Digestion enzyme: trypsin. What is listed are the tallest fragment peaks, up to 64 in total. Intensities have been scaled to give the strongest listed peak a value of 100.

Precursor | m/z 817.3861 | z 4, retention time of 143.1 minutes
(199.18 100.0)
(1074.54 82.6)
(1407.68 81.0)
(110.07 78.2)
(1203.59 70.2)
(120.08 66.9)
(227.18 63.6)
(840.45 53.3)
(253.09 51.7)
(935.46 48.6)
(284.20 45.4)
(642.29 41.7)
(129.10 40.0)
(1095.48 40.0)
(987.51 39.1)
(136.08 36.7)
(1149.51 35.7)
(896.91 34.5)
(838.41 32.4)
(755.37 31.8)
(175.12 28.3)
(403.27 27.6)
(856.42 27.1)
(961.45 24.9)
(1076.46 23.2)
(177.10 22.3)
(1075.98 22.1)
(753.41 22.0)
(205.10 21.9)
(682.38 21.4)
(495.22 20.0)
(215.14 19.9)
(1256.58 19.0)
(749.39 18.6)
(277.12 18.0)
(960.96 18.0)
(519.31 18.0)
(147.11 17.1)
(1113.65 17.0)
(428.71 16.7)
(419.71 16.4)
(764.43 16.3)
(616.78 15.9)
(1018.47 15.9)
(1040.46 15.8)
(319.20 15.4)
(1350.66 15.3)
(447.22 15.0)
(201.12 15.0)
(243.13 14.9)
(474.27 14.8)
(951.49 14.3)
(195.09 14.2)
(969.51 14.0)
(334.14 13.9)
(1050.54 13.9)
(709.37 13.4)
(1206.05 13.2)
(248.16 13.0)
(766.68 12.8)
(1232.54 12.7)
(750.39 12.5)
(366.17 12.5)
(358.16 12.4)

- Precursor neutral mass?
  3265.515 Da, obtained as 4 × (m/z − 1.00728).

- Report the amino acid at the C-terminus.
  R, arginine.

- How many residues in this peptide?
  The peptide has 27 residues.

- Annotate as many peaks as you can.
  110.07  immonium H
120.08  immonium F
253.09  b(2)
935.46  y(8)
642.29  b(5)
1095.48  y(9)
1149.51  y(19)^2
896.91  y(15)^2
838.41  b(7)-H2O
755.37  b(6)
175.12  y(1)
856.42  b(7)
961.45  y(16)^2 isotope
177.10  internal-GF-CO
1075.98  y(18)^2
205.10  internal-GF
495.22  b(4)
215.14  internal-IT
1256.58  y(21)^2
749.39  y(6)
277.12  internal-EF
960.96  y(16)^2
428.71  b(7)^2
419.71  b(7)-H2O^2
616.78  y(10)^2
1018.47  y(17)^2
243.13  internal-LE
474.27  y(4)
951.49  b(8)-H2O
969.51  b(8)
334.14  internal-GEF
1206.05  y(20)^2
766.68  y(19)^3
1232.54  y(10)
366.17  b(3)
358.16  internal-DLE

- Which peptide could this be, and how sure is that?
  HDLEFITIFDDKGFLNEHC[Carbamidomethyl]GEFQGLER
Confidence: very high